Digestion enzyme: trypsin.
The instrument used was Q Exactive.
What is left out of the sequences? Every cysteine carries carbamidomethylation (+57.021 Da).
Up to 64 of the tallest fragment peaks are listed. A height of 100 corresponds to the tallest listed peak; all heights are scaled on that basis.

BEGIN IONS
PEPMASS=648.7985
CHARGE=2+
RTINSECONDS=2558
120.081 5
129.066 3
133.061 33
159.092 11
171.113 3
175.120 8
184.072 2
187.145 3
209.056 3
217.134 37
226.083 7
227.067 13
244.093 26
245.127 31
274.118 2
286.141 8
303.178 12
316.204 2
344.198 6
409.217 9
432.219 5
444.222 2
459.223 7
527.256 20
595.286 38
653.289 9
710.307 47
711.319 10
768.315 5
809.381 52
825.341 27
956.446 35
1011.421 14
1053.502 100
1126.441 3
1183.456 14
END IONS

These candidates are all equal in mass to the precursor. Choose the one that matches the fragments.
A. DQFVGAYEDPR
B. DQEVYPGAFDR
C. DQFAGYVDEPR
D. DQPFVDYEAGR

Chosen: D (DQPFVDYEAGR). Matched b and y ions: 4 for A, 4 for B, 4 for C and 10 for D.

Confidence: high
Ions assigned:
1053.502 → y9
809.381 → y7
710.307 → y6
595.286 → y5
217.134 → internal-PF-CO
956.446 → y8
245.127 → internal-PF
244.093 → b2
527.256 → y9 2+
227.067 → b2-NH3
303.178 → y3
175.120 → y1
459.223 → internal-PFVD
226.083 → b2-H2O
344.198 → internal-PFV
432.219 → y4
120.081 → immonium F
129.066 → internal-AG
Probably co-isolated: IGDWGDEDYAR, charge 2, m/z 648.78; its peaks: b2 171.113, b3 286.141, y3 409.217, y5 653.289, y6 768.315, y7 825.341, y8 1011.421, y9 1126.441